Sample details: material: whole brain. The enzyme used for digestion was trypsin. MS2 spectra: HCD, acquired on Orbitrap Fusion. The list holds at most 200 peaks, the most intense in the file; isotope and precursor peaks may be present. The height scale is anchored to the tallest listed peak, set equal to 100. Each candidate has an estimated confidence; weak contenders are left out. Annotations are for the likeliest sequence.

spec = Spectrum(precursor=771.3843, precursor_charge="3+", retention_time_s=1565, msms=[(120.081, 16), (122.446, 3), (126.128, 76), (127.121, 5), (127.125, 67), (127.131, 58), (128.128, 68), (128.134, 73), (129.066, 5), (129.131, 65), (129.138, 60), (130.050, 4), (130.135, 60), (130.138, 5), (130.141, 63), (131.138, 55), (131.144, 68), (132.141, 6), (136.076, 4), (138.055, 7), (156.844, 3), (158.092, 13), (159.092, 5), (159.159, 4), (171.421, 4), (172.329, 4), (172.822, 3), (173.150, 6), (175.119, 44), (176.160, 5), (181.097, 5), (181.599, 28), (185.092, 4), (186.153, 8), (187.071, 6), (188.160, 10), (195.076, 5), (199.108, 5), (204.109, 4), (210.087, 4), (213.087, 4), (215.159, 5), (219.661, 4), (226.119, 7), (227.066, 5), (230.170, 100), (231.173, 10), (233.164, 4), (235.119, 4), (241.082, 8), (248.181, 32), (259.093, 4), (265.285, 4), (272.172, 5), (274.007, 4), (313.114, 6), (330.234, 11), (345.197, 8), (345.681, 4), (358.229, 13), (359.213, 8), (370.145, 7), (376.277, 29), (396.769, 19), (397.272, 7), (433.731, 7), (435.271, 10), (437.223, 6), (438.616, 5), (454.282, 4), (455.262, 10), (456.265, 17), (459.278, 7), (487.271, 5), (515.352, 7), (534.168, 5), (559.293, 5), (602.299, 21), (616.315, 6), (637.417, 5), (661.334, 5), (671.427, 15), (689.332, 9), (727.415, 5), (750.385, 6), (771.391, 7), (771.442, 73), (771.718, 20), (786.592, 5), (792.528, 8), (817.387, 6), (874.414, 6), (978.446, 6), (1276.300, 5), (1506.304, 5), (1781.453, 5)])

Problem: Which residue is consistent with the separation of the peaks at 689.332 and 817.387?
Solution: The spacing comes out at 128.055. That corresponds to glutamine (Q), residue mass 128.059.

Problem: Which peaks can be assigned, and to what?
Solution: y1 376.277, y4 792.528, y4++ 396.769, y5++ 454.282, b1 358.229, b2 487.271, b3 602.299, b4 689.332, b5 817.387, b6 874.414, y2-NH3 515.352, a1 330.234, a2 459.278, a4 661.334, prec+++ 771.391, imm(F) 120.081, whole tag 230.170, reporter ion 126.128, reporter ion 127.121, reporter ion 127.125, reporter ion 127.131, reporter ion 128.128, reporter ion 128.134, reporter ion 129.131, reporter ion 129.138, reporter ion 130.135, reporter ion 130.138, reporter ion 130.141, reporter ion 131.138, reporter ion 131.144, reporter ion isotope 132.141, whole tag isotope 231.173, y4++ isotope 397.272

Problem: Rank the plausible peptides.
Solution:
#1 [TMT6plex]-QEDSQGSGEEEDFIRK[TMT6plex] (prob. 0.99)

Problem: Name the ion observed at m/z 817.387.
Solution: The ion at m/z 817.387 is b5, corresponding to the first 5 residues (QEDSQ), charge 1+.